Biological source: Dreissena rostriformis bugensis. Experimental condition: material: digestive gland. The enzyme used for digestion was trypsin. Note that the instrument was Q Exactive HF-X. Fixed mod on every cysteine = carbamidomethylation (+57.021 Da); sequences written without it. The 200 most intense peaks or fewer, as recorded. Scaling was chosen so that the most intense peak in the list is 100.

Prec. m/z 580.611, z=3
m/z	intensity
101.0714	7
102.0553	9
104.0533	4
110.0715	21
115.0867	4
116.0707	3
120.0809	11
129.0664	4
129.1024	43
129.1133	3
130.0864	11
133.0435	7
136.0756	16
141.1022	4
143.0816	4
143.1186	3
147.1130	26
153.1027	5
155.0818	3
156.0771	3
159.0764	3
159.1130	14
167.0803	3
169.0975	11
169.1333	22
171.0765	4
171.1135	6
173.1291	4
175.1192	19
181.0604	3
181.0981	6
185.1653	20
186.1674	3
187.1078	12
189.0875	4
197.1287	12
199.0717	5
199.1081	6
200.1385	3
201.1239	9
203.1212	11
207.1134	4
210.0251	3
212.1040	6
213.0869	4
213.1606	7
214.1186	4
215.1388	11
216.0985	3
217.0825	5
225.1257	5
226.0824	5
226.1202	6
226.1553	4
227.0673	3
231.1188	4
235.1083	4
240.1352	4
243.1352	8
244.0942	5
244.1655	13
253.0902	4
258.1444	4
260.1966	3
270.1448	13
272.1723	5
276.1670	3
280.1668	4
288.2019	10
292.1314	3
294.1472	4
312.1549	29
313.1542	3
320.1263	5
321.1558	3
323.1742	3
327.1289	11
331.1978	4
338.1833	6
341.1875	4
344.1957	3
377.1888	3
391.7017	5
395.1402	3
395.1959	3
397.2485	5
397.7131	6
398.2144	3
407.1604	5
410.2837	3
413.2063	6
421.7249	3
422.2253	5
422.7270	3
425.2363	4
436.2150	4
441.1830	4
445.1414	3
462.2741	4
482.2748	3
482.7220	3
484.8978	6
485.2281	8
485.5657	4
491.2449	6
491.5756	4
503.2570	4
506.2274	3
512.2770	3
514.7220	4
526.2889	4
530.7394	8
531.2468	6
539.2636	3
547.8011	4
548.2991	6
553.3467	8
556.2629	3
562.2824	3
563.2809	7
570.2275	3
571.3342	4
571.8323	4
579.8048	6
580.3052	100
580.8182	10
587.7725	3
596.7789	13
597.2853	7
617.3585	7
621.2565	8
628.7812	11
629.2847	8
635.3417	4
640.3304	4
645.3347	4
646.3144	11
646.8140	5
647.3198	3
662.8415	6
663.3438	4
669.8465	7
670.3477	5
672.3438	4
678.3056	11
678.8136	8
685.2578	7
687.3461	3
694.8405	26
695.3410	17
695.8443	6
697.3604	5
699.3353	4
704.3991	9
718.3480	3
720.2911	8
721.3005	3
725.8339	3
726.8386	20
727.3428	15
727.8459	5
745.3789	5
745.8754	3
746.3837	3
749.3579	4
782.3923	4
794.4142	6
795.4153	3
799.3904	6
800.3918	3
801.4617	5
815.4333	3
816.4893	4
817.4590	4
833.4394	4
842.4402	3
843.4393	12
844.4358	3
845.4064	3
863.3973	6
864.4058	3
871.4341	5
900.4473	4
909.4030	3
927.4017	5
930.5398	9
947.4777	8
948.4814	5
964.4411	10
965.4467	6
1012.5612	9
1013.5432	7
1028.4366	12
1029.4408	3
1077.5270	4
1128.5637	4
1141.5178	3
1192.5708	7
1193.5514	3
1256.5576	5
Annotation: 129.1024 y1-H2O, 694.8405 y12-CH4SO 2+, 147.1130 y1, 726.8386 y12 2+, 695.3410 y12-CH4SO 2+ iso1, 727.3428 y12 2+ iso1, 159.1130 a2, 596.7789 y10-CH4SO 2+, 270.1448 b3-H2O, 187.1078 b2, 1028.4366 y8, 628.7812 y10 2+, 646.3144 y11-CH4SO 2+, 130.0864 y1-NH3, 169.0975 b2-H2O, 678.3056 y11 2+, 964.4411 y8-CH4SO, 102.0553 E immonium, 485.2281 y12 3+ iso1, 621.2565 y5-CH4SO, 629.2847 y10 2+ iso1, 678.8136 y11 2+ iso1, 685.2578 y5, 597.2853 y10-CH4SO 2+ iso1, 484.8978 y12 3+, 965.4467 y8-CH4SO iso1, 863.3973 y7-CH4SO, 695.8443 y12-CH4SO 2+ iso2, 727.8459 y12 2+ iso2, 927.4017 y7, 646.8140 y11-CH4SO 2+ iso1, 1256.5576 y10, 104.0533 M immonium, 294.1472 y2, 485.5657 y12 3+ iso2, 1077.5270 y9-CH4SO, 514.7220 y8 2+, 441.1830 y3, 377.1888 y3-CH4SO, 482.7220 y8-CH4SO 2+, 1029.4408 y8 iso1, 570.2275 y4, 506.2274 y4-CH4SO, 647.3198 y11-CH4SO 2+ iso2, 1141.5178 y9, 864.4058 y7-CH4SO iso1
Interpretation: VSTPVDITNKDEM(ox)M(ox)K
ID confidence: 0.99
PTMs: oxidation on M13 and oxidation on M14
Calculated mass: 1738.8117 Da
Share of listed intensity explained: 31%
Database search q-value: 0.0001
Order taken from the database: V1-S2, N9-K10